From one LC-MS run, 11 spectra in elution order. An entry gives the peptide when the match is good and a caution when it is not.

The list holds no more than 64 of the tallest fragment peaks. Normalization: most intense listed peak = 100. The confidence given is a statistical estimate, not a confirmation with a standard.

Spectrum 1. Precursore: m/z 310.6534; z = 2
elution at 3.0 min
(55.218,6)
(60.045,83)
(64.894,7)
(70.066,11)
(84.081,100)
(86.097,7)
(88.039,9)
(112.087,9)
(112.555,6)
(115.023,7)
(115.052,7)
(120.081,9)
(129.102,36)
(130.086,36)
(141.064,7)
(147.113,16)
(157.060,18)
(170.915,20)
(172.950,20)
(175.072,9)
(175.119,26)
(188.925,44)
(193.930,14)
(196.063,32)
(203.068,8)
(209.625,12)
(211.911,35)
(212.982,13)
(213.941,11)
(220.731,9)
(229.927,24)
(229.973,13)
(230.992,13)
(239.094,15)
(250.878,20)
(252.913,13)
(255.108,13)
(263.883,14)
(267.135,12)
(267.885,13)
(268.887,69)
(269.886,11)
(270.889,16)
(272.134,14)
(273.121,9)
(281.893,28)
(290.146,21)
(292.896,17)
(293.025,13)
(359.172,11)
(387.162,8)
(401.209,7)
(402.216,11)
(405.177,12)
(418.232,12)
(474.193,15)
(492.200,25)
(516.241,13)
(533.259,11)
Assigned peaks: no assignments
Top hit: no reliable match

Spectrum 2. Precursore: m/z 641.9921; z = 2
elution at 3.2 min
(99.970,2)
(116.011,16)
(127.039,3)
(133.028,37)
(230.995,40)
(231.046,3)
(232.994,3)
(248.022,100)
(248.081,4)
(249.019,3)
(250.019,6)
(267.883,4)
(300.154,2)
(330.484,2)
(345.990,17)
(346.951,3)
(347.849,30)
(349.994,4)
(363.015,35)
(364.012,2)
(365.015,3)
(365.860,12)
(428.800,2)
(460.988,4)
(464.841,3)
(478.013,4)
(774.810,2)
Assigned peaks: no assignments
Top hit: unknown

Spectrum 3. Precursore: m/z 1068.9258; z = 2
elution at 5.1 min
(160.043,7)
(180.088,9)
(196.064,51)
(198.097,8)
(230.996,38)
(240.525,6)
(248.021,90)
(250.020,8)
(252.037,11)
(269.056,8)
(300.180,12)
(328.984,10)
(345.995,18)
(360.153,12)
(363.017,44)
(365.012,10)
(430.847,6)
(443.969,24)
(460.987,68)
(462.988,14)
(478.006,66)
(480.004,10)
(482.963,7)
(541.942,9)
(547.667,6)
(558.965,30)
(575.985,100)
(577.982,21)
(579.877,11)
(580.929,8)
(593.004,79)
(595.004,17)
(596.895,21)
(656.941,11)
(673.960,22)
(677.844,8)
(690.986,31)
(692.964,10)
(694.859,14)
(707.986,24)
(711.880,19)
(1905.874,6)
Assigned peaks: no assignments
Top hit: unknown

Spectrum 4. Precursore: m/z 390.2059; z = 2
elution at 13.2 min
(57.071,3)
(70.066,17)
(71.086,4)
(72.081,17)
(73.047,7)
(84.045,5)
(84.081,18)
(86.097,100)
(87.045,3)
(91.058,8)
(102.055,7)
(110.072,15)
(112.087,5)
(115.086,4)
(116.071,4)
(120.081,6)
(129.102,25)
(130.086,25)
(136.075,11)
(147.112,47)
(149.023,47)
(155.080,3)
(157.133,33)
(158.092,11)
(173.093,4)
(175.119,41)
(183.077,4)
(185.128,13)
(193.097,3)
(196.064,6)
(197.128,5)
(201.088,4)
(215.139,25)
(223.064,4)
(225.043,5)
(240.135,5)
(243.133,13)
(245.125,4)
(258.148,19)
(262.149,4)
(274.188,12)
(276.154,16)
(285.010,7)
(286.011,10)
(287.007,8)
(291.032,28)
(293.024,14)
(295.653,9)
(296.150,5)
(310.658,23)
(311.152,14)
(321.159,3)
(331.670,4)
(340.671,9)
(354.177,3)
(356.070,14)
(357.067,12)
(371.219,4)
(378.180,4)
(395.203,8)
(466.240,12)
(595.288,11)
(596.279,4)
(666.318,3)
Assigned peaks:
y1 +R	175.12
y3 +GY	395.20
y4 +A	466.24
y5 +E	595.29
y6 +A	666.32
b2 +LA	185.13
y1-NH3	158.09
y2-NH3	321.16
y3-NH3	378.18
a2	157.13
imm(E-H2O)	84.05
imm(L/I)	86.10
imm(E)	102.06
imm(R-NH3)	112.09
imm(Y)	136.08
Top hit: LAEAGYR, 0.80 / other, 0.20

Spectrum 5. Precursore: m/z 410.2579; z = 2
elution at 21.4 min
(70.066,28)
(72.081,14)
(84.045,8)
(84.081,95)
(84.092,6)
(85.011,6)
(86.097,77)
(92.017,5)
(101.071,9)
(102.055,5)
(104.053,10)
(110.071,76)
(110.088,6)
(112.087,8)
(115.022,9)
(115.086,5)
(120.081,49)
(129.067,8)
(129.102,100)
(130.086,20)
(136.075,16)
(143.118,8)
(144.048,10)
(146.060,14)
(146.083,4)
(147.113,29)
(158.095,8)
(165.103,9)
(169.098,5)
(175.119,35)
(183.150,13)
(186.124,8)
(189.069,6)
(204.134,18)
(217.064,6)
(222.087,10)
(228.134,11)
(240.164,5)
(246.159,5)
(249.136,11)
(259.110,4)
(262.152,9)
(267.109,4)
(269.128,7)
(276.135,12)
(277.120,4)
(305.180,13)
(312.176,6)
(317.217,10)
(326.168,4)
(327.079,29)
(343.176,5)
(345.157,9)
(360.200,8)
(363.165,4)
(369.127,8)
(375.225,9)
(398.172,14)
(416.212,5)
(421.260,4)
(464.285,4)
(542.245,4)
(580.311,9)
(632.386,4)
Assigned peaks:
y1 +K	147.11
y2 +G	204.13
y3 +L	317.22
y4 +F	464.29
y1-H2O	129.10
y1-NH3	130.09
y2-H2O	186.12
imm(V)	72.08
imm(Q-NH3)	84.05
imm(K-NH3)	84.08
imm(L/I)	86.10
imm(Q)	101.07
imm(F)	120.08
Top hit: KVQFLGK, 0.65 / other, 0.35

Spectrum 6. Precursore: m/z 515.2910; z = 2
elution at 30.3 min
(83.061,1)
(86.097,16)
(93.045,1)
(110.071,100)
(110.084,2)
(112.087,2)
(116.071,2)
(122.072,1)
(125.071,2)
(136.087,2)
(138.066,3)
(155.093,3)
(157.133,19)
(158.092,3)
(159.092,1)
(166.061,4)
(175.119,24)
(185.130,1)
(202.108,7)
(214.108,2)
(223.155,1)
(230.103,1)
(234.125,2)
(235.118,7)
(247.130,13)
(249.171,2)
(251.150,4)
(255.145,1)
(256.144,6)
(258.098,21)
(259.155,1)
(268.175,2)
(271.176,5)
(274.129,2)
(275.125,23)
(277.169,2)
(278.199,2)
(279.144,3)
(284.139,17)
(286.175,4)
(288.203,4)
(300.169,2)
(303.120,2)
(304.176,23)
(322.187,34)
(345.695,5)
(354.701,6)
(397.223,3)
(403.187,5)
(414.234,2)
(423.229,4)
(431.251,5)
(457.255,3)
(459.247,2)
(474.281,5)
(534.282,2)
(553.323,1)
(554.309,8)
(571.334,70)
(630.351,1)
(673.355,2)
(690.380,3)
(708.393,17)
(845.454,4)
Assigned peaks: no assignments
Top hit: unidentified

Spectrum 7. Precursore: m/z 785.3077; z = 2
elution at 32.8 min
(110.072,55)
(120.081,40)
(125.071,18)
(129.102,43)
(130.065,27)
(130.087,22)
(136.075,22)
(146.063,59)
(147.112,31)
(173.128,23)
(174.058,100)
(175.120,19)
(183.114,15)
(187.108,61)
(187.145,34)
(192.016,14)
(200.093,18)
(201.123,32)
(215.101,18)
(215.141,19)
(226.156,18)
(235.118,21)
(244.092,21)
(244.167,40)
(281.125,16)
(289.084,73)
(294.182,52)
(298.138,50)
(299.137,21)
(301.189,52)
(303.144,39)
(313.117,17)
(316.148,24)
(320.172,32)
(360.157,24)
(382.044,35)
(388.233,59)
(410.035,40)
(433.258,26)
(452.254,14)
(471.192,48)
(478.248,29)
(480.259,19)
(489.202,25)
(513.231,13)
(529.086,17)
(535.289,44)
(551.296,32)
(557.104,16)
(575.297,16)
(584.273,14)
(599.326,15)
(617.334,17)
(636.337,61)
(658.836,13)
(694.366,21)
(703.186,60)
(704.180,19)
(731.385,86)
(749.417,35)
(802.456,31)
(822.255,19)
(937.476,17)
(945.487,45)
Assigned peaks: no assignments
Top hit: unassigned

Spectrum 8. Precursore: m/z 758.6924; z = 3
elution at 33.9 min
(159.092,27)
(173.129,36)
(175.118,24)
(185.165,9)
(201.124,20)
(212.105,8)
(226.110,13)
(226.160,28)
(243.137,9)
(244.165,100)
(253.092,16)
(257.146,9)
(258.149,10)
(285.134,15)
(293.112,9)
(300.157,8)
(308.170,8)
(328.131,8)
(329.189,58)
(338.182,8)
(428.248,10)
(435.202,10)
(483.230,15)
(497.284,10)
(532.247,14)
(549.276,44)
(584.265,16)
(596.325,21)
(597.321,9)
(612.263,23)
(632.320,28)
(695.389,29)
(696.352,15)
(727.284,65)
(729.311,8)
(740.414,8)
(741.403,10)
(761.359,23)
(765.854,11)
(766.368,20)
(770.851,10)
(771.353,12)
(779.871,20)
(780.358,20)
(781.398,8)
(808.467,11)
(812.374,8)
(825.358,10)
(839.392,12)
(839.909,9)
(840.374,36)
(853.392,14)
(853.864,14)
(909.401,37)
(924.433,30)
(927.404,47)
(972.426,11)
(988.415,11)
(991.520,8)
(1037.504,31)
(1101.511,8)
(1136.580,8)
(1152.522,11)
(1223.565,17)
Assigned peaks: no assignments
Top hit: no confident match

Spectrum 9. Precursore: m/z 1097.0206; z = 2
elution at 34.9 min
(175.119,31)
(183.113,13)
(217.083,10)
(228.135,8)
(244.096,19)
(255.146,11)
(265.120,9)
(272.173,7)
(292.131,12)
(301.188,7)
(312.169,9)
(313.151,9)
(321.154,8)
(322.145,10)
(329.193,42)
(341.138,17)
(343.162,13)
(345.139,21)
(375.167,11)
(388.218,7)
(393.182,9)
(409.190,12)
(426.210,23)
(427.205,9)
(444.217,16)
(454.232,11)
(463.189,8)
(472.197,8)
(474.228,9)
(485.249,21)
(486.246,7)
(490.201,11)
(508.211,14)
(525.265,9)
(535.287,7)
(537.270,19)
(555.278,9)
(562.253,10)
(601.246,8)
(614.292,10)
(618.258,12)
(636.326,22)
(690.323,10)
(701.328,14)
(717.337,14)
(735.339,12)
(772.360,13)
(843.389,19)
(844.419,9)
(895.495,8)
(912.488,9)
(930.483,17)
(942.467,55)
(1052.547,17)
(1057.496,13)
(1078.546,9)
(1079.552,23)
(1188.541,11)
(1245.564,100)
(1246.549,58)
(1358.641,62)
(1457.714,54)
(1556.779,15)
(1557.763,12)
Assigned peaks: no assignments
Top hit: unknown

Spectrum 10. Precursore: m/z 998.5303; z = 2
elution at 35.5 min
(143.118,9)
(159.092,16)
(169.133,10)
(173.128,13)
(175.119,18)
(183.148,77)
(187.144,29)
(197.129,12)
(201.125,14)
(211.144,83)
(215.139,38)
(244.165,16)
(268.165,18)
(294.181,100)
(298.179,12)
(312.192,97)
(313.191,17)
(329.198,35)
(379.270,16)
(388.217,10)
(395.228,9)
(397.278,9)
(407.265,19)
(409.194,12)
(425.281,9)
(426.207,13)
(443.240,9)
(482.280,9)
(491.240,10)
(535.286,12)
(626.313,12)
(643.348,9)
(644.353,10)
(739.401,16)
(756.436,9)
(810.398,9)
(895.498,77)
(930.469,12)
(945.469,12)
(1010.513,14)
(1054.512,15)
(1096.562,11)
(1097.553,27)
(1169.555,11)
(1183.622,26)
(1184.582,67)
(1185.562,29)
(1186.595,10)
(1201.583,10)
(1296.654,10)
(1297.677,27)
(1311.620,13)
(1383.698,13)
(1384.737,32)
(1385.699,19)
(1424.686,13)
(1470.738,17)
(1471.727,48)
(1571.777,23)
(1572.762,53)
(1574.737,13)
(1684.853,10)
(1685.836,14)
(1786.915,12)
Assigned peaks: no assignments
Top hit: unidentified

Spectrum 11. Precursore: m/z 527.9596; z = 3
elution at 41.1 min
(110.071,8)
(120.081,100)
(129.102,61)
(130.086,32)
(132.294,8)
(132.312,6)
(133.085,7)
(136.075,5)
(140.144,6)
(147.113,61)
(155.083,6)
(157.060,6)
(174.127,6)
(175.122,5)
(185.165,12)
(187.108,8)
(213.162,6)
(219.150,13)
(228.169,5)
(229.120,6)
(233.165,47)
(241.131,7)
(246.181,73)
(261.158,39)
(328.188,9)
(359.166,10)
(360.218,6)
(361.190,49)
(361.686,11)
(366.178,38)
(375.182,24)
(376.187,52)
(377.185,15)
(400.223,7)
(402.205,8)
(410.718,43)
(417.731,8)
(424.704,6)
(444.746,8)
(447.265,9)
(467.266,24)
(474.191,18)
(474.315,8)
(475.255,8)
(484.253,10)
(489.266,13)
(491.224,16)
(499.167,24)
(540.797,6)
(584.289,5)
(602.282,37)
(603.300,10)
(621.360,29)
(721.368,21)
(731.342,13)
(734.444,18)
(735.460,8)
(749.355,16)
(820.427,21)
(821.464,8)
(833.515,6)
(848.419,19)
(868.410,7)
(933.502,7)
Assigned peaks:
y1 +K	147.11
y2 +V	246.18
y5 +FLD	621.36
y6 +I	734.44
y7 +V	833.52
b3 +SDR	359.17
b4 +D	474.19
b5 +K	602.28
b6 +F	749.36
b6²⁺	375.18
b7 +V	848.42
y1-H2O	129.10
y1-NH3	130.09
y2-H2O	228.17
b6-H2O	731.34
b6-H2O²⁺	366.18
a7	820.43
int(LD)	229.12
int(IF-CO)	233.17
int(IF)	261.16
int(LDV)	328.19
int(FLD)	376.19
int(FLDV)	475.26
imm(F)	120.08
Top hit: SDRDKFVIFLDVK, 0.99
Monoisotopic mass: 1580.8562 Da
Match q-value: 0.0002
From protein: Alpha-crystallin A chain (Cryaa, P24622)

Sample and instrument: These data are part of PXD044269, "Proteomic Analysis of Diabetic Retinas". Organism: Mus musculus. Enzyme: trypsin. Precursors were fragmented using HCD; instrument: LTQ Orbitrap Velos.